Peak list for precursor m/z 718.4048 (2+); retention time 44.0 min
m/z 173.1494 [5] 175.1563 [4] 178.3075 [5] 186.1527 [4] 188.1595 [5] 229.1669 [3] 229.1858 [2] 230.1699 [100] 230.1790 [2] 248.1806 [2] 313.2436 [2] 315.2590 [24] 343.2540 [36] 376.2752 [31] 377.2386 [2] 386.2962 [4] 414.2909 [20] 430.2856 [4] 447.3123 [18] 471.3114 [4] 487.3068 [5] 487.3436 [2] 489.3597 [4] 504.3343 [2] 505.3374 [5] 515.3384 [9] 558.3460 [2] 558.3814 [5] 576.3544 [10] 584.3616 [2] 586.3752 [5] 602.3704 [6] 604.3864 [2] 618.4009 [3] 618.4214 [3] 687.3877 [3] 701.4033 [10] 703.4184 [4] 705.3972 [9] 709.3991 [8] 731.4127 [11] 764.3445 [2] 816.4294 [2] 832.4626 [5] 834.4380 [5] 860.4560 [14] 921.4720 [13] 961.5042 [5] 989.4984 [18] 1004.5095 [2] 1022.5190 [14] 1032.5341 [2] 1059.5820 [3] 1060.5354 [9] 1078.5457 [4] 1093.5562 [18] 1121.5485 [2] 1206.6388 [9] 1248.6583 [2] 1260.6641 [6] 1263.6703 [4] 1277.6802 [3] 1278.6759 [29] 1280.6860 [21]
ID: (+229.16)-LATSEEEAK(+229.16)
Conf.: 99%
Runners-up: none found
Modified residues: a TMT 6/10/11-plex tag on the N-terminus and a TMT 6/10/11-plex tag on K9 | Theoretical neutral mass: 1434.7972 Da | Bond coverage: 8 of 8 | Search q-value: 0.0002 | Protein match: Arginase-2, mitochondrial (Arg2, O08691) | Position in protein: 301-309 | Taxon: Mus musculus | Measured neutral mass: 1434.795 Da | Cleavage: one end was not made by the enzyme
Matched peaks:
376.2752  y1+
447.3123  y2+
576.3544  y3+
705.3972  y4+
834.4380  y5+
921.4720  y6+
1022.5190  y7+
1093.5562  y8+
343.2540  b1+
414.2909  b2+
515.3384  b3+
602.3704  b4+
731.4127  b5+
860.4560  b6+
989.4984  b7+
1060.5354  b8+
430.2856  y2-NH3+
558.3460  y3-H2O+
687.3877  y4-H2O+
816.4294  y5-H2O+
1004.5095  y7-H2O+
584.3616  b4-H2O+
315.2590  a1+
386.2962  a2+
487.3436  a3+
703.4184  a5+
832.4626  a6+
961.5042  a7+
1032.5341  a8+
709.3991  precursor-H2O++
230.1699  intact tag

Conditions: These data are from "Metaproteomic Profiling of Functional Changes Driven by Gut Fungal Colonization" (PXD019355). Derived from Mus musculus. The sample: material: jejunal tissue. Digest: trypsin. MS instrument: Orbitrap Fusion Lumos | fragmentation: HCD.